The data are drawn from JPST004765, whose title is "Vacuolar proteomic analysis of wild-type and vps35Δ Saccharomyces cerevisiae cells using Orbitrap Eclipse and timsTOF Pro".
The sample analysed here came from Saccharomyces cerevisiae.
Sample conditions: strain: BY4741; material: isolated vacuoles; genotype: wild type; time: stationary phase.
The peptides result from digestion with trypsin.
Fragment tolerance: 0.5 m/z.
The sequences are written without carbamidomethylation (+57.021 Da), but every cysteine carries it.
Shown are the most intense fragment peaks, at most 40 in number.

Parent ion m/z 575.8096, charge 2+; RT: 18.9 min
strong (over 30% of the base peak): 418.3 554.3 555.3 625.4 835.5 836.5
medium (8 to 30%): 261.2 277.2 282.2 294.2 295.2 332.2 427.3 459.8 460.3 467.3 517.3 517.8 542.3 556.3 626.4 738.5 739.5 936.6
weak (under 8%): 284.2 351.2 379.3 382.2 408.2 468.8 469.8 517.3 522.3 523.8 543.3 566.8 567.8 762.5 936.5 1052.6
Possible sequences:
1. VDTPLAPYFK 99%
Bonds covered: 6 of 9
Cleavage: one end was not made by the enzyme
Peak assignments:
  277.2 y2-NH3
  294.2 y2
  418.3 y7++
  459.8 y8-H2O++
  468.8 y8++
  517.3 y9-H2O++
  554.3 y4
  555.3 y4 isotope
  566.8 parent-H2O++
  625.4 y5
  626.4 y5 isotope
  738.5 y6
  739.5 y6 isotope
  835.5 y7
  836.5 y7 isotope
  936.6 y8